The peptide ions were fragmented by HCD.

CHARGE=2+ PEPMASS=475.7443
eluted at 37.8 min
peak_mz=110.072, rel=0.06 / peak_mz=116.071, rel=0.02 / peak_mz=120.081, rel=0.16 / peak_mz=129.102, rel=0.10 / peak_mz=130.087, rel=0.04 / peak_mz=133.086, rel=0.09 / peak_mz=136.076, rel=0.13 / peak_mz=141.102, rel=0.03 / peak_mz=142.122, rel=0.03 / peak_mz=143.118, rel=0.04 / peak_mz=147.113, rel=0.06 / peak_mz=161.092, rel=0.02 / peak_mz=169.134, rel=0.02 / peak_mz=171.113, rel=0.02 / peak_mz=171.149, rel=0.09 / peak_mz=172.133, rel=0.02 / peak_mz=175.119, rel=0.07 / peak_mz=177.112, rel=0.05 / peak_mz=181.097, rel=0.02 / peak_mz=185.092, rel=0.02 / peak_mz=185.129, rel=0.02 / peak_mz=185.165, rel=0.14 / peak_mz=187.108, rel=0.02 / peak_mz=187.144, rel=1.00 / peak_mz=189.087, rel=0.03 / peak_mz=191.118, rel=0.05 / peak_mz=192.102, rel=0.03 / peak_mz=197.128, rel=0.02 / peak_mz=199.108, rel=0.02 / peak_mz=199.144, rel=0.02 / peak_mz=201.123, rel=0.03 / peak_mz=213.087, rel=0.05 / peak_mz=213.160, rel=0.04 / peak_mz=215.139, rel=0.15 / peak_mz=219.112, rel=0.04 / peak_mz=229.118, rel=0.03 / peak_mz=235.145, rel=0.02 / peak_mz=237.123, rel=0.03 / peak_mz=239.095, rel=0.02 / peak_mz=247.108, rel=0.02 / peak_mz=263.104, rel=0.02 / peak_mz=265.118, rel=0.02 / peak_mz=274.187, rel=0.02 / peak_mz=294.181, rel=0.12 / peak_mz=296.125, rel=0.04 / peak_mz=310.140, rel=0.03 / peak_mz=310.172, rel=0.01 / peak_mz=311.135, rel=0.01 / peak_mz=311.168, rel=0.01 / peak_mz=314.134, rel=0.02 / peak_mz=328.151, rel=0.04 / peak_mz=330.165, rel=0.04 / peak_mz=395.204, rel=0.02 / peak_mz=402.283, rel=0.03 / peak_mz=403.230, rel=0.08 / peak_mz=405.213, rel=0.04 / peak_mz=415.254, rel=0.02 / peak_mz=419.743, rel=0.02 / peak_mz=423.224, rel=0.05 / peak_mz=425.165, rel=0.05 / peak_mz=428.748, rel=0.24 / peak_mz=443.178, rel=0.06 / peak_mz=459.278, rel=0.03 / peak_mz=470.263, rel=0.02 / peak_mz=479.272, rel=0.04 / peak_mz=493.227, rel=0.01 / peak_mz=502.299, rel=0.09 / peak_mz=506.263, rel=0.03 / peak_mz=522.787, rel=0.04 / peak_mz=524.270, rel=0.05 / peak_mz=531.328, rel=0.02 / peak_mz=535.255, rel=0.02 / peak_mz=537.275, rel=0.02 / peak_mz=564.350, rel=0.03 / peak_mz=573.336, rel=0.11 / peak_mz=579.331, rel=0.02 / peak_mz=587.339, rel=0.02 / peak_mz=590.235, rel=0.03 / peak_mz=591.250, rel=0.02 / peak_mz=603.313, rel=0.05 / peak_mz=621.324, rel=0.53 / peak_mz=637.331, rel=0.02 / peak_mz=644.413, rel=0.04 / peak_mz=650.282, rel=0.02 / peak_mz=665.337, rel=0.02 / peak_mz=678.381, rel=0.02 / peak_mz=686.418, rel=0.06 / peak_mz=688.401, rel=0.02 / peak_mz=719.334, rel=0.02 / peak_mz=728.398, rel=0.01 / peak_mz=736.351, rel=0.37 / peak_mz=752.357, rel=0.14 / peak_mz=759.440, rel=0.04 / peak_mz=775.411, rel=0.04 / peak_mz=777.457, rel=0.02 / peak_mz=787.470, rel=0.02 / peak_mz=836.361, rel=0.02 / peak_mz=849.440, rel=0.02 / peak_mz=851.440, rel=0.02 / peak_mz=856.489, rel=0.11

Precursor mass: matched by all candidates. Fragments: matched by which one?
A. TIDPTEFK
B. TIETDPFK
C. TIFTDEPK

The answer is A. For the b and y ions, the match counts are 10 for A, 6 for B and 4 for C.

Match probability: 0.99
Marked peaks: 147.113 [y1] | 294.181 [y2] | 423.224 [y3] | 524.270 [y4] | 621.324 [y5] | 311.168 [y5++] | 736.351 [y6] | 849.440 [y7] | 215.139 [b2] | 330.165 [b3] | 129.102 [y1-H2O] | 130.087 [y1-NH3] | 405.213 [y3-H2O] | 506.263 [y4-H2O] | 603.313 [y5-H2O] | 197.128 [b2-H2O] | 187.144 [a2] | 171.113 [internal PT-CO] | 181.097 [internal PT-H2O] | 185.092 [internal DP-CO] | 199.108 [internal PT] | 201.123 [internal ID-CO] | 213.087 [internal DP] | 229.118 [internal ID] | 296.125 [internal DPT-H2O] | 310.140 [internal PTE-H2O] | 314.134 [internal DPT] | 328.151 [internal PTE] | 443.178 [internal DPTE] | 120.081 [F immonium]